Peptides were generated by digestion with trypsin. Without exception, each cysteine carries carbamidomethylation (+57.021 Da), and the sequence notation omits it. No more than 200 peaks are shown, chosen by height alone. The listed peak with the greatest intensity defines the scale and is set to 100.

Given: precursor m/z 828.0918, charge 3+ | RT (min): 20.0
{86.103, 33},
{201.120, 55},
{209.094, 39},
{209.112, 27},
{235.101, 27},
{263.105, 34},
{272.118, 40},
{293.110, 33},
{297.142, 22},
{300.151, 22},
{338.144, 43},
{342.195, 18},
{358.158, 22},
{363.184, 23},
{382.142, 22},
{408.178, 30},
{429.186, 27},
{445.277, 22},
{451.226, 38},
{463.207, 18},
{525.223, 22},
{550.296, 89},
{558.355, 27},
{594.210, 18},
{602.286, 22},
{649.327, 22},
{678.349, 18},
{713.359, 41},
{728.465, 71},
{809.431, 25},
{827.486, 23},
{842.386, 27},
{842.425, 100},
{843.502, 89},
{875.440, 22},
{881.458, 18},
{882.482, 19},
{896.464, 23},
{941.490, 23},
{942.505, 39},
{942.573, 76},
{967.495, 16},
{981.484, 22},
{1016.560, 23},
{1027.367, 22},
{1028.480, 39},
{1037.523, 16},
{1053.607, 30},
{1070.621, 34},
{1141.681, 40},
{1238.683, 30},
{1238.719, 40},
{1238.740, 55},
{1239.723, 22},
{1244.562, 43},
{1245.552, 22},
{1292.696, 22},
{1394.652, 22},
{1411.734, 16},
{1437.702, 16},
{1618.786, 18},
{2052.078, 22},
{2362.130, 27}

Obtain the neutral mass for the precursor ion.
2481.254 Da, which is the difference m/z − 1.00728 multiplied by 3.

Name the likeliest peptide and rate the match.
#1 AHELVYEWDTPAQVDGILNALK	0.90

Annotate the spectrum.
550.296: b5
843.502: y8
942.573: y9
728.465: y7
338.144: b3
1244.562: b10
713.359: b6
1238.719: y12
1028.480: b8
451.226: b4
1070.621: y10
1053.607: y10-NH3
558.355: y5
842.386: b7
1394.652: b12-H2O
445.277: y4
1239.723: y12 iso1

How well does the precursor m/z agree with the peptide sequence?
The calculated m/z equals 828.0919; accordingly, the error equals -0.2 ppm.

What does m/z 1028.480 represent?
m/z 1028.480 is identified as b8, representing the first 8 residues (AHELVYEW), charge 1+.

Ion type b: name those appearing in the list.
b3, b4, b5, b6, b7, b8 and b10.